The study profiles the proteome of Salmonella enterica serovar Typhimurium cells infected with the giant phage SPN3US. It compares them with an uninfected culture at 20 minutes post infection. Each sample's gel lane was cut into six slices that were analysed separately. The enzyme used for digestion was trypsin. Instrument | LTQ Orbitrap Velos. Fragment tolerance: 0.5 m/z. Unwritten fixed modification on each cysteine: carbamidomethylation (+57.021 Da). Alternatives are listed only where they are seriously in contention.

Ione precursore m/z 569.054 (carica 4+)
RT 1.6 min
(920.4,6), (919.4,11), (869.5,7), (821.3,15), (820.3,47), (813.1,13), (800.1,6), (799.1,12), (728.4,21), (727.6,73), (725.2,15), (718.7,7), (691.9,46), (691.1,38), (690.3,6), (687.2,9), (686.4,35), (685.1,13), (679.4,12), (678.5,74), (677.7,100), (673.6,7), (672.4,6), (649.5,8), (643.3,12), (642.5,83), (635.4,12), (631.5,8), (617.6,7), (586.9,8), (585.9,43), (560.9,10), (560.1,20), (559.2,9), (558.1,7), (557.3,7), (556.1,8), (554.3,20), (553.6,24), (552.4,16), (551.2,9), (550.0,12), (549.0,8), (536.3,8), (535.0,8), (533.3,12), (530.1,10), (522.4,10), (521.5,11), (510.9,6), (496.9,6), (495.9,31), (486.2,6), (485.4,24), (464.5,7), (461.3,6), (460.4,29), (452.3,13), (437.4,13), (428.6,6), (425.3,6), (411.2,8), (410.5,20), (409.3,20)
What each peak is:
y6 672.4
y9++ +NVR 521.5
y10++ +E 585.9
y11++ +L 642.5
y12++ +A 677.7
y13++ +V 727.6
y18+++ 686.4
b6 691.1
b7 +E 820.3
b8 +V 919.4
b10++ +AL 552.4
b7 iso1 821.3
b8 iso1 920.4
First choice: SELE(me)AFEVALENVRPTVEVK [35%]; SE(me)LEAFEVALENVRPTVEVK [35%]; SELEAFE(me)VALENVRPTVEVK [15%]